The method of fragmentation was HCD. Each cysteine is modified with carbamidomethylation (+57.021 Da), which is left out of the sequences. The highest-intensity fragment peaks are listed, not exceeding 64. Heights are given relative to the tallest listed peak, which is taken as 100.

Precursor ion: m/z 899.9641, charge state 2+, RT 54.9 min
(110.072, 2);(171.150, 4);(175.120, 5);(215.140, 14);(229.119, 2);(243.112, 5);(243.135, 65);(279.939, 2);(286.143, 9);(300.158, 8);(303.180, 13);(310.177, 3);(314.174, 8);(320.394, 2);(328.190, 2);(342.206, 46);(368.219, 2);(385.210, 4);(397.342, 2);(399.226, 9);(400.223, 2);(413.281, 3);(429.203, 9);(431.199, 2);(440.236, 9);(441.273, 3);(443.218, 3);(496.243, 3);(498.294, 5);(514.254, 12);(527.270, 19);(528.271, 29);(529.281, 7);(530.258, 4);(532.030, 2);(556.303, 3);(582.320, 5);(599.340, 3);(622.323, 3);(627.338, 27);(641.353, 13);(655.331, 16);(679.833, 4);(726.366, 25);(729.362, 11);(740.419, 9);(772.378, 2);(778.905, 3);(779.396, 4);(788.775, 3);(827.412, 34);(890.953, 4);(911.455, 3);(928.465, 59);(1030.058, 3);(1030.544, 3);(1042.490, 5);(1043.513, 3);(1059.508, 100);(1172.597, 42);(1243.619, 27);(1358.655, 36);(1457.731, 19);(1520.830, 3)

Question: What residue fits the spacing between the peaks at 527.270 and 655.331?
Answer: With a residue mass of 128.059, glutamine (Q) matches the gap of 128.061.

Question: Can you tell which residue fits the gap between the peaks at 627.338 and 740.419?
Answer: The gap comes to 113.081. The residue that fits is leucine or isoleucine (L/I), residue mass 113.084.

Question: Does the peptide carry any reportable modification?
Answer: Negative.

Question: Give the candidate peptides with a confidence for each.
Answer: IEVVDAIMTTAQSHQR
Confidence: very strong

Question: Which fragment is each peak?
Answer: Imm-H at 110.072; y1 at 175.120; a2 at 215.140; int EV at 229.119; b2 at 243.135; int VDA at 286.143; int DAI at 300.158; y2 at 303.180; int EVV-H2O at 310.177; int VVD at 314.174; int EVV at 328.190; b3 at 342.206; int VVDA at 385.210; int VDAI at 399.226; a4 at 413.281; int DAIM at 431.199; y3 at 440.236; b4 at 441.273; int EVVD at 443.218; y4 at 527.270; y9++ at 530.258; b5 at 556.303; a6 at 599.340; y11++ at 622.323; b6 at 627.338; y5 at 655.331; y12++ at 679.833; y6 at 726.366; y13++ at 729.362; b7 at 740.419; y14++ at 778.905; y7 at 827.412; prec-H2O++ at 890.953; y8-NH3 at 911.455; y8 at 928.465; y9-NH3 at 1042.490; y9 at 1059.508; y10 at 1172.597; y11 at 1243.619; y12 at 1358.655; y13 at 1457.731

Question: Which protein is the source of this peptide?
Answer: ATP-dependent 6-phosphofructokinase, platelet type (PFKP, Q01813), residues 195 to 210.

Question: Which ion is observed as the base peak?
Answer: For m/z 1059.508, the assignment is y9: the last 9 residues (MTTAQSHQR), charge 1+.

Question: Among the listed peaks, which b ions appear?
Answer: b2, b3, b4, b5, b6 and b7.

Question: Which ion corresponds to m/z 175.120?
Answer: The ion y1 accounts for m/z 175.120: the last residue (R), charge 1+.